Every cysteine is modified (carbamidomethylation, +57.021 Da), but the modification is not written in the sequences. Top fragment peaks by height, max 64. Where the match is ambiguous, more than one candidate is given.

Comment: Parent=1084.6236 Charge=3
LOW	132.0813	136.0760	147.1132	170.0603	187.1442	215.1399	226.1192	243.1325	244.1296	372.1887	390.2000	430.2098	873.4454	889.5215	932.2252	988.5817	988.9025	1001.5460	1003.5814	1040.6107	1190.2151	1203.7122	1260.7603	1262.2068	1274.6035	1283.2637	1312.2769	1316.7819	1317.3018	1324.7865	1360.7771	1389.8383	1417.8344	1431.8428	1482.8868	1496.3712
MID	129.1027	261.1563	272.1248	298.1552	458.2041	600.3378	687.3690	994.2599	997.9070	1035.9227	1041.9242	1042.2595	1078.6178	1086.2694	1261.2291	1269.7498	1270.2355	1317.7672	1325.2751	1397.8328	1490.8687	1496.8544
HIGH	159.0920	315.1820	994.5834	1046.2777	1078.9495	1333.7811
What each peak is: 129.1027 = y1-H2O; 147.1132 = y1; 159.0920 = immonium W; 187.1442 = internal-TL-CO; 215.1399 = internal-TL; 243.1325 = internal-LE; 244.1296 = a3; 261.1563 = y2; 272.1248 = b3; 315.1820 = internal-WK; 372.1887 = y3-H2O; 390.2000 = y3; 430.2098 = a4; 458.2041 = b4; 600.3378 = y5; 687.3690 = y6; 873.4454 = y7; 994.5834 = b18-NH3^2; 1001.5460 = y8; 1046.2777 = y27^3; 1078.6178 = precursor-H2O^3; 1078.9495 = precursor-NH3^3; 1190.2151 = b21^2; 1317.7672 = b23-H2O^2; 1324.7865 = y23-H2O^2; 1325.2751 = y23-NH3^2; 1333.7811 = y23^2; 1397.8328 = y24^2; 1431.8428 = b25^2; 1490.8687 = y25^2; 1496.3712 = b26^2
Putative IDs: {"DGVWKPTLVILRINRAATFVKWSPLENK": "90%"}
PTMs: none
Calculated monoisotopic mass: 3250.8343 Da
Error: +4.5 ppm
Share of listed intensity explained: 68%
From protein: Actin-related protein 2/3 complex subunit 1A (ARPC1A, Q92747)
Protein positions: 83-110
Species: Homo sapiens
Precursor neutral mass: 3250.849 Da
Order not fixed by the main ion series: G2-V3, P6-V20, P24-L25

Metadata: The sample originates from Homo sapiens. The enzyme used for digestion was trypsin. MS/MS fragmentation: HCD.